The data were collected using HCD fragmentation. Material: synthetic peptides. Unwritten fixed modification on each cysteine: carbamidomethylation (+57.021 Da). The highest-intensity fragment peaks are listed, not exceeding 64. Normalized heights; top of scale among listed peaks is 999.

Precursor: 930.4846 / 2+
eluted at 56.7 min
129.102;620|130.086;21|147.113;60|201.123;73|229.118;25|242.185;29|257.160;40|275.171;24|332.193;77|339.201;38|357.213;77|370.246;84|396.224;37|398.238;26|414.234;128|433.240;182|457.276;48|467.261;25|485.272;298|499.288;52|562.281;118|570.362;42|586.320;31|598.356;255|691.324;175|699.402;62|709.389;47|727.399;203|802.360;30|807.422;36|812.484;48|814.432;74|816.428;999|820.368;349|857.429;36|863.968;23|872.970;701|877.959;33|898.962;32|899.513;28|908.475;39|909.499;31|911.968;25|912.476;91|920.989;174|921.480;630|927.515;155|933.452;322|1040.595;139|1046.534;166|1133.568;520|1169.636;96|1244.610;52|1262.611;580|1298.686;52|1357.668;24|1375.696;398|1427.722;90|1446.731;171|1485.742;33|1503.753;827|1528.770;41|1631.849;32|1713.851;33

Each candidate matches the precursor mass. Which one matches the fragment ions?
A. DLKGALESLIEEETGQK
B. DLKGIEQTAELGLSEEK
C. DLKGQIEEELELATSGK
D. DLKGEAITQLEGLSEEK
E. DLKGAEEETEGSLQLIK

Answer: A
Counting the matched b and y ions gives 32 for A, 11 for B, 11 for C, 13 for D and 13 for E.

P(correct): 99%
Ion assignments:
- 816.43: y15 2+
- 1503.75: y14
- 872.97: y16 2+
- 921.48: prec-H2O 2+
- 129.10: y1-H2O
- 1262.61: y11
- 1133.57: y10
- 1375.70: y12
- 820.37: y7
- 933.45: y8
- 485.27: b5
- 598.36: b6
- 727.40: b7
- 433.24: y4
- 691.32: y6
- 1446.73: y13
- 1046.53: y9
- 927.52: b9
- 1040.60: b10
- 414.23: b4
- 562.28: y5
- 1169.64: b11
- 1427.72: b13
- 370.25: int LKGA
- 332.19: y3
- 357.21: b3
- 814.43: b8
- 201.12: a2
- 699.40: a7
- 147.11: y1
- 1244.61: y11-H2O
- 1298.69: b12
- 457.28: a5
- 709.39: b7-H2O
- 570.36: a6
- 1528.77: b14
- 257.16: y2-H2O
- 339.20: b3-H2O
- 396.22: b4-H2O
- 807.42: y15-H2O 2+
- 857.43: b16 2+
- 1713.85: b16
- 1485.74: y14-H2O
- 1631.85: y15
- 909.50: b9-H2O
- 802.36: y7-H2O
- 242.19: int LK
- 229.12: b2
- 467.26: b5-H2O
- 275.17: y2
- 863.97: y16-H2O 2+
- 130.09: y1-NH3